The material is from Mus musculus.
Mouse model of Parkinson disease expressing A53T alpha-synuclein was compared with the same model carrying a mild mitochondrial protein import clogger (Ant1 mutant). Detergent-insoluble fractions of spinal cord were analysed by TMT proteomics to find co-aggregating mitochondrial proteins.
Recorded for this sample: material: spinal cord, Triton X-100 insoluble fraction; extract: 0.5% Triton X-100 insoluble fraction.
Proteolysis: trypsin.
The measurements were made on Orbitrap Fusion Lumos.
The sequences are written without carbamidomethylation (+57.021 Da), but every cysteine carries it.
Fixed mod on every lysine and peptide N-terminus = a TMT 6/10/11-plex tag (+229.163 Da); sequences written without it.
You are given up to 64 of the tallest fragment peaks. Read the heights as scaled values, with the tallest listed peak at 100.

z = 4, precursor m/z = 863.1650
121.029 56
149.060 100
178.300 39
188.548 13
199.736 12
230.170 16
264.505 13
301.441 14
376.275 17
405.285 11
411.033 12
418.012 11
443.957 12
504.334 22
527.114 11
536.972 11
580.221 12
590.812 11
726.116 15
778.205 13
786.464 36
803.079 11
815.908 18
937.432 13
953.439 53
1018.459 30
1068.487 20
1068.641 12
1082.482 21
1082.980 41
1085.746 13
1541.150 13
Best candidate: VTEGTIREEQEECDEELEEEPGQGAK (60%)
Measured neutral mass: 3448.631 Da
Fragment annotation: 230.170 whole tag | 376.275 y1 | 504.334 y3 | 786.464 y6 | 815.908 b12++ | 953.439 b14++ | 1082.482 b16++ | 1082.980 b16++ iso1